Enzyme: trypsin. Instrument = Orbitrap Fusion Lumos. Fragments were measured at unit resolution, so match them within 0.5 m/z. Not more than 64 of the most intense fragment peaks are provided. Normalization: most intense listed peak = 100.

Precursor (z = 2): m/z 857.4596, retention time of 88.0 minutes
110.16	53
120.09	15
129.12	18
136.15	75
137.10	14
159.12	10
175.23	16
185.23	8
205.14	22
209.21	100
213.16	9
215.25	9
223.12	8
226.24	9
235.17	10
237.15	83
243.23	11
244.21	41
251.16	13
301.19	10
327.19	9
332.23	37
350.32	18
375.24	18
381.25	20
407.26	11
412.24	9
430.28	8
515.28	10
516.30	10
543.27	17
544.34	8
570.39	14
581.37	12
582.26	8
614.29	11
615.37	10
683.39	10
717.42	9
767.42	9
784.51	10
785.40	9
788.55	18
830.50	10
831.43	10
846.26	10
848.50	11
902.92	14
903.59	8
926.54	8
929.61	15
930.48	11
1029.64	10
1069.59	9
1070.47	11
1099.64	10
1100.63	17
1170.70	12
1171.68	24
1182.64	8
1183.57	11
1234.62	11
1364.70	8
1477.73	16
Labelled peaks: 244.21 y2, 381.25 y3, 788.55 y6, 903.59 y7, 516.30 y8++, 1364.70 y11, 1477.73 y12, 237.15 b2, 350.32 b3, 407.26 b4, 570.39 b5, 683.39 b6, 926.54 b8, 784.51 b13++, 129.12 y1-H2O, 226.24 y2-H2O, 332.23 b3-H2O, 209.21 a2, 848.50 prec-H2O++, 120.09 imm. F, 136.15 imm. Y
Ranking: {"HVLGYLQDFLFHPK": "secure, 99%"}
Modifications: none
Precursor mass error: +0.5 ppm
Intensity explained: 50%
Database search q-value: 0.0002
Observed mass: 1712.905 Da
Residues whose order the peaks leave open: H1-V2, F9-F11